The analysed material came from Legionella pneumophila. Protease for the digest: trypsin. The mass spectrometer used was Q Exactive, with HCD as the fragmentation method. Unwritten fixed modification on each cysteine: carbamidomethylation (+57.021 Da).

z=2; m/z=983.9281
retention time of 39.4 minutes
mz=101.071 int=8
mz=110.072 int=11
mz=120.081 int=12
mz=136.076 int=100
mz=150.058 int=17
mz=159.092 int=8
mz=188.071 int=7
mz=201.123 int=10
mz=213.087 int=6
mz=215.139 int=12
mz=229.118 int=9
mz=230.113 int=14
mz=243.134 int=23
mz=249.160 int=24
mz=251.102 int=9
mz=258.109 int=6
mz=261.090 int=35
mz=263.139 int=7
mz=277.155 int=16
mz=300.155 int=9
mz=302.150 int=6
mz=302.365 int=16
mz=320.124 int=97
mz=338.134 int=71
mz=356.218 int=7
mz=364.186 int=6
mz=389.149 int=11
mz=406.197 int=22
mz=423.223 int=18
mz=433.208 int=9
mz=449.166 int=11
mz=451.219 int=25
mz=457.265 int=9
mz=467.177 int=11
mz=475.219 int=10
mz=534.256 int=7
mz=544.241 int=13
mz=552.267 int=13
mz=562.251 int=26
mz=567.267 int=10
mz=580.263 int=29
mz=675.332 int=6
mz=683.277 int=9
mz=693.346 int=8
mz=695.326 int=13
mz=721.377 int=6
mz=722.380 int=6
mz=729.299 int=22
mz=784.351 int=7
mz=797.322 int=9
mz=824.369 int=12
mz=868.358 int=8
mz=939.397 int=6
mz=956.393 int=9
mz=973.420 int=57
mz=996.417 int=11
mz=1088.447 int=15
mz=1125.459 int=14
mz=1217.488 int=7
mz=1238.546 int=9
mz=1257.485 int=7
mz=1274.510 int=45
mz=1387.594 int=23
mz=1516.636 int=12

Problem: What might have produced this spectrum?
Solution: {"SSYIELGEDPFHNAQEM": "99%"}

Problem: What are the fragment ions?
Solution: Imm-Y 136.076 | b(3)-H2O 320.124 | b(3) 338.134 | y(8) 973.420 | y(11) 1274.510 | y(2)-H2O 261.090 | b(5) 580.263 | b(5)-H2O 562.251 | b(4) 451.219 | internal YI-CO 249.160 | internal IE 243.134 | y(12) 1387.594 | y(6) 729.299 | internal YIE 406.197 | a(4) 423.223 | y(1) 150.058 | internal YI 277.155 | y(9) 1088.447 | internal QE-CO 230.113 | internal PFHNAQ 695.326 | a(5) 552.267 | y(13) 1516.636 | Imm-F 120.081 | internal IE-CO 215.139 | y(3)-H2O 389.149 | Imm-H 110.072 | internal PFHNA 567.267 | internal ELG 300.155 | b(4)-H2O 433.208 | y(8)-NH3 956.393 | internal SY 251.102 | Imm-Q 101.071 | b(6) 693.346 | y(11)-NH3 1257.485 | internal IEL 356.218 | y(10) 1217.488 | internal QE 258.109 | internal DP 213.087 | b(6)-H2O 675.332 | internal SYI 364.186